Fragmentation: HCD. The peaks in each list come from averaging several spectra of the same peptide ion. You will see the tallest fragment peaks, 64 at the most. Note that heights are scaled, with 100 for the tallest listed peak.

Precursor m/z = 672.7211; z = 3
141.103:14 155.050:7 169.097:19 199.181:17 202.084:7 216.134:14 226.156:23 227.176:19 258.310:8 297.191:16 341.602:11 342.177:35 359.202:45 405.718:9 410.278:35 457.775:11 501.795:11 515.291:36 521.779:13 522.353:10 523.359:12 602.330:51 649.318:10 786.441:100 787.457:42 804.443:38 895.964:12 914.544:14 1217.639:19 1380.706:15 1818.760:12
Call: APKLLIYDTSKLASGVPSR 99%
Chemical formula: C91H154N24O27
Calculated monoisotopic mass: 2015.1415 Da
Explained intensity: 78%
Fragment assignments:
mz,ion
359.202,y3 +PSR
515.291,y5 +GV
602.330,y6 +S
786.441,y8 +LA
1217.639,y12
1380.706,y13 +Y
169.097,b2 +AP
297.191,b3 +K
410.278,b4 +L
523.359,b5 +L
914.544,b8 +IYD
457.775,b8(2+)
342.177,y3-NH3
141.103,a2
199.181,int(LL-CO)
216.134,int(SK)
226.156,int(PK)
227.176,int(LL)
787.457,y8 13C